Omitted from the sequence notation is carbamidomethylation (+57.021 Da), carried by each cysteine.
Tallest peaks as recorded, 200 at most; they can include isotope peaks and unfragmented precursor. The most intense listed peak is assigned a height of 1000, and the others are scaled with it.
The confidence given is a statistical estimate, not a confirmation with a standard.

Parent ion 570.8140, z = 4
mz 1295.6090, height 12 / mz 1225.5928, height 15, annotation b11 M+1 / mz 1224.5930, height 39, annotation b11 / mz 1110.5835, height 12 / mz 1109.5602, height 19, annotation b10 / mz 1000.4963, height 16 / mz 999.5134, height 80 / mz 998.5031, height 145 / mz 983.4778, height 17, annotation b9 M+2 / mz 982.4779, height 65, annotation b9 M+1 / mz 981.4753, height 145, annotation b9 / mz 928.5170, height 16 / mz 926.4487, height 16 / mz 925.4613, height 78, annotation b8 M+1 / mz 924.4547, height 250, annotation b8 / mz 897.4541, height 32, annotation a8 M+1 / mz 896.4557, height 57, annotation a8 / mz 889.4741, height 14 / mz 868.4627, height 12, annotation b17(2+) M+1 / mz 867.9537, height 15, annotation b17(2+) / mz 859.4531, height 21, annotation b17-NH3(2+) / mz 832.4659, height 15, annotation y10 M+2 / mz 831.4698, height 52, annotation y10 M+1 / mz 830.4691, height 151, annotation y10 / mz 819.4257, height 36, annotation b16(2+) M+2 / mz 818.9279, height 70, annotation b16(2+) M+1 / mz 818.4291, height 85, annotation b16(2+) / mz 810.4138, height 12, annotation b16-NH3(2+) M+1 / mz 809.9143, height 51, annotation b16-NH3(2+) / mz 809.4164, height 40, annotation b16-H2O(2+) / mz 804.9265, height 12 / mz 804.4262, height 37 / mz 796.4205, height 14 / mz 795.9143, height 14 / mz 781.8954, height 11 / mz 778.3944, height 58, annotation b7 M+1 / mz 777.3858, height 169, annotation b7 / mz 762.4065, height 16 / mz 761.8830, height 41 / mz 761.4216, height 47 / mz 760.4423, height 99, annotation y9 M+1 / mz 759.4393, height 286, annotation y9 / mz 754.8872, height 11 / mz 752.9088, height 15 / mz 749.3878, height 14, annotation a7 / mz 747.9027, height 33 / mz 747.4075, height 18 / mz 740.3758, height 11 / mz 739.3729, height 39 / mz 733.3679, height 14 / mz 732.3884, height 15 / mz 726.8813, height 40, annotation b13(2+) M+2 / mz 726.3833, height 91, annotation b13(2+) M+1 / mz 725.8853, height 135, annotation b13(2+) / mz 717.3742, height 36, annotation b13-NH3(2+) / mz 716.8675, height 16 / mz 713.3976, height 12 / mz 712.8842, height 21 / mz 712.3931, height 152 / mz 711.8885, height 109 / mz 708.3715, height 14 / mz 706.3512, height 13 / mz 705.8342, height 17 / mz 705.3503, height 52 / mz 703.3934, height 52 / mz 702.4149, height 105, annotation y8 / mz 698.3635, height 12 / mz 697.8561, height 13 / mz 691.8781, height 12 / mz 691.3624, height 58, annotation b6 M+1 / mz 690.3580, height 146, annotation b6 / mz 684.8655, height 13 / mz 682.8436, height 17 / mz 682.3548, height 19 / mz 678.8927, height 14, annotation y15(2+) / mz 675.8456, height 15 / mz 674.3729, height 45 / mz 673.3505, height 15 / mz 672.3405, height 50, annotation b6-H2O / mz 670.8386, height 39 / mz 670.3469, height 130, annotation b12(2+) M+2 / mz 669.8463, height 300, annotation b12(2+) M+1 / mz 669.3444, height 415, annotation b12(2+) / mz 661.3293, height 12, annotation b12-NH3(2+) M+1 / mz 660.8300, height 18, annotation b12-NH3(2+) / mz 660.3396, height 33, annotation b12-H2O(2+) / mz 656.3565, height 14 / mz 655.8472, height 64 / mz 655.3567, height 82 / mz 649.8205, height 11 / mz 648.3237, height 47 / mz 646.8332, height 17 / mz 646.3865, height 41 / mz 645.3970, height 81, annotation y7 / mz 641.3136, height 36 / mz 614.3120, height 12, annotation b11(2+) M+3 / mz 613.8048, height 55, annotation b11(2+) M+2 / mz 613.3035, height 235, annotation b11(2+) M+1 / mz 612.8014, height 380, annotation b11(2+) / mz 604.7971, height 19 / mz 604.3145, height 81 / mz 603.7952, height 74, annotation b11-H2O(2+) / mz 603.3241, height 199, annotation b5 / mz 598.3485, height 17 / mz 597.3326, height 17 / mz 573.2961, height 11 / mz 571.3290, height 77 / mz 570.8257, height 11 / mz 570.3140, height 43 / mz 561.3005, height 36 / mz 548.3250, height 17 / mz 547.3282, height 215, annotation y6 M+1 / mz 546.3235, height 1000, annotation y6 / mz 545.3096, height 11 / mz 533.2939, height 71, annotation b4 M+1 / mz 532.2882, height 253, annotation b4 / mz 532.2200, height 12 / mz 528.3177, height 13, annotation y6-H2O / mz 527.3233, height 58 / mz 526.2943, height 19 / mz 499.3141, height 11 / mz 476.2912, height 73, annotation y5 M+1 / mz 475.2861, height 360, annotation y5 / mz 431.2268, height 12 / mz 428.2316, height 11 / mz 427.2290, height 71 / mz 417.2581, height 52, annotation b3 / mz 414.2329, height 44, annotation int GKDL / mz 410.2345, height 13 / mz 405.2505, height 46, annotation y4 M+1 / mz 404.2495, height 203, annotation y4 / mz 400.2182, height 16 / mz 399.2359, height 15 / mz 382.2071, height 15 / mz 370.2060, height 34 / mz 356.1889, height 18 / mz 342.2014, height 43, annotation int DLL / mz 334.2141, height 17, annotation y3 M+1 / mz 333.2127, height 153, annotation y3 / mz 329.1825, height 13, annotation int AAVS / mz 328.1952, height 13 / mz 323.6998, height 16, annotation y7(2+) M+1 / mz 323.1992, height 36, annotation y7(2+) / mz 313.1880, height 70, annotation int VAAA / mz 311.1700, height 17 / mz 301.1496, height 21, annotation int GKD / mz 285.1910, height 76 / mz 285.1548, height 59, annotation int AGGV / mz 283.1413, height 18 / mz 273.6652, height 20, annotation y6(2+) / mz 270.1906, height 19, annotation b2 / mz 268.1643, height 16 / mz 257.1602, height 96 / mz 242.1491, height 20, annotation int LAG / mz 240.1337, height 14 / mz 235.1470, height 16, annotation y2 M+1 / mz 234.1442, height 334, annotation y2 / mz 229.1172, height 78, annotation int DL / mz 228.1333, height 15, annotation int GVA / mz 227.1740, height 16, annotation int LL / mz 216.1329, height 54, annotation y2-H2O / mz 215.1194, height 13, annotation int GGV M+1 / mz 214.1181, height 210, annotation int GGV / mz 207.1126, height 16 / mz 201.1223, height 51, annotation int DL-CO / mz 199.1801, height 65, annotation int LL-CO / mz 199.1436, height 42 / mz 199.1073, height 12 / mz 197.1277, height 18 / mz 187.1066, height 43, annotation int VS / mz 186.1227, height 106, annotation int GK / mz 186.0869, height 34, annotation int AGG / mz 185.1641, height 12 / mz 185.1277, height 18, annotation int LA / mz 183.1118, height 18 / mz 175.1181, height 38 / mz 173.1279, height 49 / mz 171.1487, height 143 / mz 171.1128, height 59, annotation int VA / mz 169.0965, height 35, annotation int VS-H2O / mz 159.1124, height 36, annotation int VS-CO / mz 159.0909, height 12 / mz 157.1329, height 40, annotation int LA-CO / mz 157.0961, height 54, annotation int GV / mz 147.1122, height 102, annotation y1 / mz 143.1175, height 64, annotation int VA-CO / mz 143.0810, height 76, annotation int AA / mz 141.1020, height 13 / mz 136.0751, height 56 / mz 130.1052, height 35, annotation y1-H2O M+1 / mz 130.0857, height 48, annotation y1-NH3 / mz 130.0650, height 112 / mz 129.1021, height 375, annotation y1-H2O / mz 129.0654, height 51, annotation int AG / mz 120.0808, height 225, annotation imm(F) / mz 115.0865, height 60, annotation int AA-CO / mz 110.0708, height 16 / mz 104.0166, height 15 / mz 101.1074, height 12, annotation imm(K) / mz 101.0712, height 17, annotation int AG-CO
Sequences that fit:
  RLFDASSFGKDLLAGGVAAAVSK - firm, 99%
Modifications: none
Molecular formula: C102H166N28O31
Calculated monoisotopic mass: 2279.2274 Da
Error: -0.2 ppm
Bond coverage: 21 of 22
From protein: ADP/ATP translocase 4 (SLC25A31, Q9H0C2)
Residues: 13-35
Protein's organism: Homo sapiens
Measured neutral mass: 2279.227 Da
Residues the ladder does not order: R1-L2

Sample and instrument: Sampled organism(s): Homo sapiens. Recorded for this sample: material: ejaculated spermatozoa. Peptides were generated by digestion with trypsin. Peptide fragmentation: HCD.